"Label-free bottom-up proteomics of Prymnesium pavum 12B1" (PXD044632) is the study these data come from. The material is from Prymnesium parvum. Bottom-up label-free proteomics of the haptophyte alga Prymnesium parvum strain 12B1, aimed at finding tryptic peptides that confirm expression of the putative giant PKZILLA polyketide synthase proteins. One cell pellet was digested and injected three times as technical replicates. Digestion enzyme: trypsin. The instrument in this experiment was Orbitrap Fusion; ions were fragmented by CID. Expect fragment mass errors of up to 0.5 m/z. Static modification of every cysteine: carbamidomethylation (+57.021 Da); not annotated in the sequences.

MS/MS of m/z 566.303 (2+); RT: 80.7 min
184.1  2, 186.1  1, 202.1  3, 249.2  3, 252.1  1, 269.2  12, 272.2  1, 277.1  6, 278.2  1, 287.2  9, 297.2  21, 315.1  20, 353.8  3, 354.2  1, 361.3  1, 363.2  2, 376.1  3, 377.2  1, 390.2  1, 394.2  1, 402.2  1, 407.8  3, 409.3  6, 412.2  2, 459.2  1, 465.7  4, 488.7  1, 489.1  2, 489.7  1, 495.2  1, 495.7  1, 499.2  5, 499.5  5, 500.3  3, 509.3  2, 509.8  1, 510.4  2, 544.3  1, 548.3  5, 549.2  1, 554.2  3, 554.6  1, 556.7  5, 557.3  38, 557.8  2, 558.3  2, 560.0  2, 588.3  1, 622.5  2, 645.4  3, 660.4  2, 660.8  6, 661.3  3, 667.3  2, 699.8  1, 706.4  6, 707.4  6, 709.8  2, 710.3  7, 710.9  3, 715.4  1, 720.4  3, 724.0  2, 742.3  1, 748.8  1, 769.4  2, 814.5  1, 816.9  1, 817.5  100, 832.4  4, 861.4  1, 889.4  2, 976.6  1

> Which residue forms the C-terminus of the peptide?
The residue is lysine (K).

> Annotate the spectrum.
y6 (720.4); y7 (817.5); y7²⁺ (409.3); b3 (202.1); b4 (315.1); b6 (509.3); b4-H2O (297.2); a4 (287.2); prec-H2O²⁺ (557.3)

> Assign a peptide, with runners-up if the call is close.
#1 GGSLPPLFTDK, probability 99%